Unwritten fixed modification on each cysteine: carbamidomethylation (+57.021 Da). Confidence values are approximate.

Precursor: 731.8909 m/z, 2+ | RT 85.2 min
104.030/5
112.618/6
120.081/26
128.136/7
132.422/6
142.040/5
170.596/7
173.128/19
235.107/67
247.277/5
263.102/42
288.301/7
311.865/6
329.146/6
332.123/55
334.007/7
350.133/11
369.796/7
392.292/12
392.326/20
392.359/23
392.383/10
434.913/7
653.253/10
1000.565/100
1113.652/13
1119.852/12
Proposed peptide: DFSIGELEAQLLK 90%
Mass error: -2.9 ppm
Backbone bonds with an ion: 3 of 12
Source protein: Paramyosin (A0A3Q0KFC9)
Order taken from the database: D1-F2, G5-K13
Assignments:
m/z 1000.57: y9
m/z 1113.65: y10
m/z 263.10: b2
m/z 350.13: b3
m/z 332.12: b3-18
m/z 235.11: a2
m/z 329.15: internal-EAQ
m/z 120.08: imm(F)

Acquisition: Sample origin: Schistosoma mansoni. Recorded for this sample: material: esophageal fragment of adult worm; time: adult, 45 days after mouse infection. Enzymatic digestion was performed using trypsin. Acquired on Q Exactive HF.